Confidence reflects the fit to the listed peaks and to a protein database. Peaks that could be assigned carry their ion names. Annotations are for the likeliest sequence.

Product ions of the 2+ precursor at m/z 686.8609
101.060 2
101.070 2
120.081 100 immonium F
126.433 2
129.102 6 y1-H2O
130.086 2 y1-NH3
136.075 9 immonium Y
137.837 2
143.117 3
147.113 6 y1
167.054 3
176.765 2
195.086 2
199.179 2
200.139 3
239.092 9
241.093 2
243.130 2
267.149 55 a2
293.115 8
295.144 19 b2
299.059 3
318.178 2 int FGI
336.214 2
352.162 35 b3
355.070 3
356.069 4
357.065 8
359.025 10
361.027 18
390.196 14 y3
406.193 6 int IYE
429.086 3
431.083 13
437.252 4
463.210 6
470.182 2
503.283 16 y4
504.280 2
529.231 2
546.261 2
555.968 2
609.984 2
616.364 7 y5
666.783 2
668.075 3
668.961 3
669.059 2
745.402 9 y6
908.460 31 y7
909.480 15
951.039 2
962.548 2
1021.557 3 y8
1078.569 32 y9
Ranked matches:
- FFGIYEILNEK [firm]
Chemical formula: C67H97N13O18 | Theoretical neutral mass: 1371.7075 Da | Intensity explained: 69% | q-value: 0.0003 | Source protein: Uronate isomerase (uxaC, O34808) | Position in protein: 111-121

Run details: This one is from Bacillus subtilis. The sample: strain: NCIB3610. The enzyme used for digestion was trypsin. Instrument | Q Exactive.